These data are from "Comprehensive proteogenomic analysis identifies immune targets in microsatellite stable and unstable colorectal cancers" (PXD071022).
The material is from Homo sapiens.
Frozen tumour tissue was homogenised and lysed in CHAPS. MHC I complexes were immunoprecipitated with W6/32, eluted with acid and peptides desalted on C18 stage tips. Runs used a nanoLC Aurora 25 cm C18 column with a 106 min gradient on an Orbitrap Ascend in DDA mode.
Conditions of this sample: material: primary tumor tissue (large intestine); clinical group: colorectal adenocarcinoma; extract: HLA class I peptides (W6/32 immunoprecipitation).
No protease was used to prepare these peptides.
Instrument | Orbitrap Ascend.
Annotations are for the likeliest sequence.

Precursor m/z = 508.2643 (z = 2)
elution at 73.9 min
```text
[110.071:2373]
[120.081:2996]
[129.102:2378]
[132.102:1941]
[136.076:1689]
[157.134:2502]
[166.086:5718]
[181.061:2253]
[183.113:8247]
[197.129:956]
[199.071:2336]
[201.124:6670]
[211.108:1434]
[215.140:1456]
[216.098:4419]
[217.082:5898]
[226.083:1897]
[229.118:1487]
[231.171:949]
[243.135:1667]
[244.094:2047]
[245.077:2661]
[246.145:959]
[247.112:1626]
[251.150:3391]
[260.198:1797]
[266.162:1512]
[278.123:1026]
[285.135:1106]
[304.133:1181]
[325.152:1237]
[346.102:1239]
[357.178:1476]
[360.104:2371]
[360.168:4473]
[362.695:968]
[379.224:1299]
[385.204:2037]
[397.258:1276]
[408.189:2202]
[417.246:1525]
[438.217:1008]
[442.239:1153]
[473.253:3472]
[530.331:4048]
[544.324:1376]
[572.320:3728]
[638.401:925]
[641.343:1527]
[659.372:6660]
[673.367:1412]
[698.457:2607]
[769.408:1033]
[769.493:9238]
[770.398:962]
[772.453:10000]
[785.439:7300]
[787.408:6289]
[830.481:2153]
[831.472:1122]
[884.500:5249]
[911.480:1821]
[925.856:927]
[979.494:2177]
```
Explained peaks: 110.071: H immonium, 120.081: F immonium, 166.086: y1, 201.124: a2, 211.108: b2-18, 229.118: b2, 325.152: b3-18, 360.168: y3, 385.204: y7-18^2, 473.253: y4, 572.320: y5, 673.367: y6, 787.408: y7
Top candidate: EVNTVLHGF
Assignment confidence: near certain
Molecular formula: C46H70N12O14
Calculated mass: 1014.5134 Da
Precursor error: +0.6 ppm
Matched intensity: 25%
Cleavages seen: 6 of 8
Protein's organism: Homo sapiens